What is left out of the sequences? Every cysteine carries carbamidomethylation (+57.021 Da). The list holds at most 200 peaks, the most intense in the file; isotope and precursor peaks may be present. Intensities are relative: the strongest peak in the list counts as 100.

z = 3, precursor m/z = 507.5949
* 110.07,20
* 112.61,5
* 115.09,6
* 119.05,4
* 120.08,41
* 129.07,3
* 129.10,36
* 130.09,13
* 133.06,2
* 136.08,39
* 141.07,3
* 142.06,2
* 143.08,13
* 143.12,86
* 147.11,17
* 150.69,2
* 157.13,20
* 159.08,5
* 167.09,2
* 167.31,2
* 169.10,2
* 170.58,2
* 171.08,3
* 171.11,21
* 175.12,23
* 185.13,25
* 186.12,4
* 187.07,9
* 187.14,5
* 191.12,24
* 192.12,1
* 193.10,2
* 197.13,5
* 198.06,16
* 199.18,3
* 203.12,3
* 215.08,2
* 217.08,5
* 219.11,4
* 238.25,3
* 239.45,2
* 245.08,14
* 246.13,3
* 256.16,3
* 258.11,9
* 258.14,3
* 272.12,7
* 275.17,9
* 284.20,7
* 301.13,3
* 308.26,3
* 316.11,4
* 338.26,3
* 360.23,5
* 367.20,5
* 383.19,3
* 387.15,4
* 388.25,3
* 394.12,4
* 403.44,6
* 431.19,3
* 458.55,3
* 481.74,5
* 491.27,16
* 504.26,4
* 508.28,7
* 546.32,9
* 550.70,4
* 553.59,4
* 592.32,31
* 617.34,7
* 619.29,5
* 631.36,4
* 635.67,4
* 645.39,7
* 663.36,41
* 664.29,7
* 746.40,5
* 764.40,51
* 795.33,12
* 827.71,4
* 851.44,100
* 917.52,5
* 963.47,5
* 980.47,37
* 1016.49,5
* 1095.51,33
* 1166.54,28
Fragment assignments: int. AA-CO at 115.09 | int. AA at 143.08 | a2 at 143.12 | int. LA-CO at 157.13 | int. AD-CO at 159.08 | b2 at 171.11 | y1 at 175.12 | int. LA at 185.13 | int. GK at 186.12 | int. AD at 187.07 | int. ES at 217.08 | int. DE at 245.08 | int. LAA at 256.16 | int. AAD at 258.11 | b3 at 284.20 | int. ADE at 316.11 | y3 at 360.23 | int. AADE at 387.15 | y9-H2O^2+ at 481.74 | y4 at 491.27 | y5 at 592.32 | y12^2+ at 619.29 | y6 at 663.36 | y7-H2O at 746.40 | y7 at 764.40 | y8 at 851.44 | y9 at 980.47 | y10 at 1095.51 | y11 at 1166.54
Match: GILAADESTATMGKR [almost certain, 99%]
Modified residues: none
Chemical formula: C62H109N19O23S
Calculated mass: 1519.7664 Da
Precursor mass error: -2.3 ppm
Observed mass: 1519.763 Da

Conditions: Species of origin: Schistosoma mansoni. Reanalysis of shotgun proteomics data from dissected esophageal fragments of adult Schistosoma mansoni worms, aimed at characterising esophageal gland proteins (such as MEG proteins) as potential vaccine antigens. The original design compared esophageal fragments with the posterior male body as a reference proteome. Conditions of this sample: material: esophageal fragment of adult worm; time: adult, 45 days after mouse infection. The peptides result from digestion with trypsin. Mass spectrometer used: Q Exactive HF.